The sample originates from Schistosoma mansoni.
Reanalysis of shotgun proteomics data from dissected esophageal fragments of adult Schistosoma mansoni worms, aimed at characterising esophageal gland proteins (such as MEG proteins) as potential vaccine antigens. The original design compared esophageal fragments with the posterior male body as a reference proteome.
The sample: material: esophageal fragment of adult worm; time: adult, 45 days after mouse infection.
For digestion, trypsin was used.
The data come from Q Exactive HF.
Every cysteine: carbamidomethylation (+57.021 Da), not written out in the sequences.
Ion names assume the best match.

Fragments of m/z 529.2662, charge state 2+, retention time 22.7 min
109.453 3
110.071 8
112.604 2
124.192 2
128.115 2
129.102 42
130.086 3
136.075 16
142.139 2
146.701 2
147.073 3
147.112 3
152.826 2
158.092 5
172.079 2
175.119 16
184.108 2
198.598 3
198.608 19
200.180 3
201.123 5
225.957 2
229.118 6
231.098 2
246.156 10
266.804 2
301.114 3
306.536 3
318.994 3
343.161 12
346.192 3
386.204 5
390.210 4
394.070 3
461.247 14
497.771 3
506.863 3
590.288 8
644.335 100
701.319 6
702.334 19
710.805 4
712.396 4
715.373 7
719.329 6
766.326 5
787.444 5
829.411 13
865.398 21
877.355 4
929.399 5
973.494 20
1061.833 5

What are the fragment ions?
y1 (175.12), y2 (246.16), y6 (644.34), y7 (715.37), y8 (829.41), b2 (229.12), b3 (343.16), y1-NH3 (158.09), b9-H2O (865.40), a2 (201.12), int. DNA (301.11)

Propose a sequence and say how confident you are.
LDNAPTAEAR - 99%